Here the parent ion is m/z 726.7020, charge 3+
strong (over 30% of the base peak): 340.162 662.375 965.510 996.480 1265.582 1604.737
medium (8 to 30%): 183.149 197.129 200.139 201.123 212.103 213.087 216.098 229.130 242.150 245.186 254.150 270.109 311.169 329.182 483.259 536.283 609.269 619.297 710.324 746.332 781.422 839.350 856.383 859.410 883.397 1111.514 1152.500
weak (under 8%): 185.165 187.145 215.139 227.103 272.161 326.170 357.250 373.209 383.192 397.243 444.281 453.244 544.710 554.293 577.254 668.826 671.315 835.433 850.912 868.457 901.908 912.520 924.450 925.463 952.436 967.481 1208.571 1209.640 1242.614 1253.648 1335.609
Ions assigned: {"357.250": "y3 +PLK", "444.281": "y4 +S", "868.457": "y7 +NFY", "965.510": "y8 +P", "483.259": "y8^2", "1209.640": "y10 +MI", "242.150": "b2 +LQ", "856.383": "b7", "839.350": "b7-17", "952.436": "b8-17"}
Potential peptides: {"LQNEQNEIMIPNFYSPLK": "90%"}
Monoisotopic mass: 2177.0827 Da | Precursor error: +0.7 ppm | Bonds covered: 7 of 17 | From protein: Probable di- and tripeptidase DUG2 (DUG2, P38149) | Position in protein: 670-687 | Organism: Saccharomyces cerevisiae | Observed mass: 2177.084 Da | Residues whose order the peaks leave open: L1-Q2, N3-E7, M9-I10, N12-Y14, P16-K18

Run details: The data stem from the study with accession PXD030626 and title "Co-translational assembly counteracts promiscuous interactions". The sample derives from Saccharomyces cerevisiae. Conditions of this sample: material: affinity pull-down eluate. Protein cleavage by trypsin. Data acquired on Orbitrap Fusion Lumos. Peaks come from MaxQuant's processed lists, in which most multiply charged fragments are given as 1+.